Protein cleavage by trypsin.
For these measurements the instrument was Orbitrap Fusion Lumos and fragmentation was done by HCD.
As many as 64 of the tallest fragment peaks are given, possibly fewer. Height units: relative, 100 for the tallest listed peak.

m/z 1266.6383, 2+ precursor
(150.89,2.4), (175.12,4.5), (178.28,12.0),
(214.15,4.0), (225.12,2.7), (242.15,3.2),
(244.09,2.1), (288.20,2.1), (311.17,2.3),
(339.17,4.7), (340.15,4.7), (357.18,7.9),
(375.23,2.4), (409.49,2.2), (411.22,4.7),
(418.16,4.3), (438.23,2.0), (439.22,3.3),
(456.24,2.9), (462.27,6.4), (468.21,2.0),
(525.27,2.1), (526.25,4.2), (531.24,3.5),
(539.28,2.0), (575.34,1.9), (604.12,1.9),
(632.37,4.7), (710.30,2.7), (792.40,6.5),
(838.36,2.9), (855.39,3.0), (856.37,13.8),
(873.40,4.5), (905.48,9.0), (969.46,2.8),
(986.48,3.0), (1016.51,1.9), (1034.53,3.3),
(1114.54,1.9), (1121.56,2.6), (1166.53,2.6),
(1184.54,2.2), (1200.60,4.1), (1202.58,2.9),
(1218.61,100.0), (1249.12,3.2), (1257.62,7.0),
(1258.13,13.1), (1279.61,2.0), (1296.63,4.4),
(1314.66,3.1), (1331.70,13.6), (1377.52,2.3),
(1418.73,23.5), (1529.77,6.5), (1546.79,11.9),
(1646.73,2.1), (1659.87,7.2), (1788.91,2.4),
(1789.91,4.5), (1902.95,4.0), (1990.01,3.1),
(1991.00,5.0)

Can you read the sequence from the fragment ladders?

A neutral mass of 2531.262 Da follows from the precursor at m/z 1266.6383 with charge 2+.

Reading from the C-terminal end, the y series starts at water plus a proton (19.018):
y1 175.12: +156.10 = R
y2 288.20: +113.08 = L/I
y3 375.23: +87.03 = S
y4 462.27: +87.04 = S
y5 575.34: +113.07 = L/I
y6 632.37: +57.03 = G
y7 792.40: +160.03 = C(+57.02)
y8 905.48: +113.08 = L/I
y9 1034.53: +129.05 = E
y10 1121.56: +87.03 = S
y11 1218.61: +97.05 = P
y12 1331.70: +113.09 = L/I
y13 1418.73: +87.03 = S
y14 1546.79: +128.06 = Q
y15 1659.87: +113.08 = L/I
y16 1788.91: +129.04 = E
y17 1902.95: +114.04 = N
Whole peptide (MH+) minus the last y ion: 629.32 = a gap, not read here

Here is the b series, read from the N-terminus and starting from a proton (1.007):
b2 242.15: +241.14 = a mass that would fit L/I + Q
b3 357.18: +115.03 = D
b4 456.24: +99.06 = V
b(n) 873.40: +417.16 = a gap, not read here
b(n) 986.48: +113.08 = L/I
b(n) 1114.54: +128.06 = Q
b(n) 1314.66: +200.12 = a mass that would fit L/I + S, or T + V

Across the two ladders, b 456.24 to the complement of y 1902.95: 174.09 = a gap, not read here

Reading, N- to C-terminus: {241.14}DV{174.09}NELQSLPSELC[Carbamidomethyl]GLSSLR (unresolved stretches are given as masses). Each L may be isoleucine.

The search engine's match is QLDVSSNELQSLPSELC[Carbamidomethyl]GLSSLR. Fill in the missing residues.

QL accounts for the 241.14 gap (calc. 241.143).
SS accounts for the 174.09 gap (calc. 174.064).
The whole peptide comes to 2531.254 Da, against 2531.262 measured.

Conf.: 0.99
Interpreted peaks: y1+ = 175.12; a2+ = 214.15; b2-NH3+ = 225.12; b2+ = 242.15; internal NE = 244.09; y2+ = 288.20; b3-H2O+ = 339.17; b3-NH3+ = 340.15; b3+ = 357.18; y3+ = 375.23; internal SSNE = 418.16; b4-H2O+ = 438.23; b4-NH3+ = 439.22; b4+ = 456.24; y4+ = 462.27; b5-H2O+ = 525.27; b5-NH3+ = 526.25; y5+ = 575.34; y6+ = 632.37; y7+ = 792.40; b8-H2O+ = 855.39; b8-NH3+ = 856.37; b8+ = 873.40; y8+ = 905.48; b9-NH3+ = 969.46; b9+ = 986.48; y9-H2O+ = 1016.51; y9+ = 1034.53; b10+ = 1114.54; y10+ = 1121.56; b11-NH3+ = 1184.54; y11-H2O+ = 1200.60; y11+ = 1218.61; parent-H2O++ = 1257.62; parent-NH3++ = 1258.13; b12-H2O+ = 1296.63; b12+ = 1314.66; y12+ = 1331.70; y13+ = 1418.73; y14-NH3+ = 1529.77; y14+ = 1546.79; y15+ = 1659.87; y16+ = 1788.91; y16+ iso1 = 1789.91; y17+ = 1902.95; y18+ = 1990.01; y18+ iso1 = 1991.00